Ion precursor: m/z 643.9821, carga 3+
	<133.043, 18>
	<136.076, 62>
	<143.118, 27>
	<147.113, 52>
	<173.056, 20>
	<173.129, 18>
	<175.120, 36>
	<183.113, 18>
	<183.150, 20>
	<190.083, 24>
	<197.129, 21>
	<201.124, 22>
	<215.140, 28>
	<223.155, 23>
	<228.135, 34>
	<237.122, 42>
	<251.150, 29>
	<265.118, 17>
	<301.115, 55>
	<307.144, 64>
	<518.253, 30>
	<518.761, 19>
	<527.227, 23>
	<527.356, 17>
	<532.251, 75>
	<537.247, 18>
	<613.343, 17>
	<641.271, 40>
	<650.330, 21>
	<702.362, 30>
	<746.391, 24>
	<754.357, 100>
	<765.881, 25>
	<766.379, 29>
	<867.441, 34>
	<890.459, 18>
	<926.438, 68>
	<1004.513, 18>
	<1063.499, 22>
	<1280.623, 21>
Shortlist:
1. DGQVHLFEHILNGYC[Carbamidomethyl]K (0.99)
PTMs: carbamidomethylation on C15; Theoretical neutral mass: 1928.9203 Da; Precursor mass error: +2.1 ppm; Share of listed intensity explained: 67%; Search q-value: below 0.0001; Protein's organism: Homo sapiens; Measured neutral mass: 1928.924 Da; Order not shown by the fragments: D1-G2, F7-E8, G13-Y14
Fragment ions:
| m/z | ion |
|---|---|
| 133.043 | Imm-C(cam) |
| 136.076 | Imm-Y |
| 147.113 | y1 |
| 173.056 | b2 |
| 223.155 | internal HL-CO |
| 228.135 | internal QV |
| 251.150 | internal HL |
| 301.115 | b3 |
| 307.144 | y2 |
| 527.227 | y4 |
| 532.251 | b9^2+ |
| 537.247 | b5 |
| 641.271 | y5 |
| 650.330 | b6 |
| 702.362 | b12^2+ |
| 754.357 | y6 |
| 765.881 | y12^2+ |
| 766.379 | y12^2+ isotope |
| 867.441 | y7 |
| 926.438 | b8 |
| 1063.499 | b9 |
| 1280.623 | y10 |

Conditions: Organism: Homo sapiens. The digest was prepared with trypsin. Fragment ions were generated by HCD.